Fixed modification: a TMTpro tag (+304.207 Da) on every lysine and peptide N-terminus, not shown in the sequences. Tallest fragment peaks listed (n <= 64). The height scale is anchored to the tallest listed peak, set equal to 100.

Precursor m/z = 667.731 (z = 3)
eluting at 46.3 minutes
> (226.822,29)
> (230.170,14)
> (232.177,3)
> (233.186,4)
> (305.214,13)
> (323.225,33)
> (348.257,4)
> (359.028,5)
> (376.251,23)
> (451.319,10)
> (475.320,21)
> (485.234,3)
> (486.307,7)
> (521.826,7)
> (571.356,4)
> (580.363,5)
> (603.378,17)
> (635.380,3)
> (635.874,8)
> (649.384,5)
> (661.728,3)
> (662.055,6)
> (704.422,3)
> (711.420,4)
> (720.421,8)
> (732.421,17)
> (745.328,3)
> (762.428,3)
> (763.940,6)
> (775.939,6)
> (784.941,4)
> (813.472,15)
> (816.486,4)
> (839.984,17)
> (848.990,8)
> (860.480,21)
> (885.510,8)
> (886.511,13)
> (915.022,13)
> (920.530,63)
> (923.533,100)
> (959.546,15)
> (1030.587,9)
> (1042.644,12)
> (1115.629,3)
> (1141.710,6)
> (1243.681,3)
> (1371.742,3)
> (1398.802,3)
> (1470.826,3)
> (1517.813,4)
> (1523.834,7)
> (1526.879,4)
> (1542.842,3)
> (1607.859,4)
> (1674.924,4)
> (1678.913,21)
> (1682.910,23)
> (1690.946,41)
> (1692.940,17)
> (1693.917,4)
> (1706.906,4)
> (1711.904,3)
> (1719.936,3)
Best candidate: ARAEKAADEK - 0.80
Precursor neutral mass: 2000.171 Da
Peaks accounted for: 451.319: y1; 580.363: y2; 635.380: y6^2; 1398.802: y7; 813.472: y9^2; 376.251: b1; 603.378: b3; 732.421: b4; 711.420: b8^2; 775.939: b9^2; 348.257: a1; 661.728: prec-H2O^3; 662.055: prec-NH3^3; 305.214: intact tag

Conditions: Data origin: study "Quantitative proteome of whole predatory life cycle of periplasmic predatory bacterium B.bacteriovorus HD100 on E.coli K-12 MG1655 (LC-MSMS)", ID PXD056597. The sample under study is from Bdellovibrio bacteriovorus HD100. Digested with trypsin. Data acquired on Orbitrap Fusion Lumos.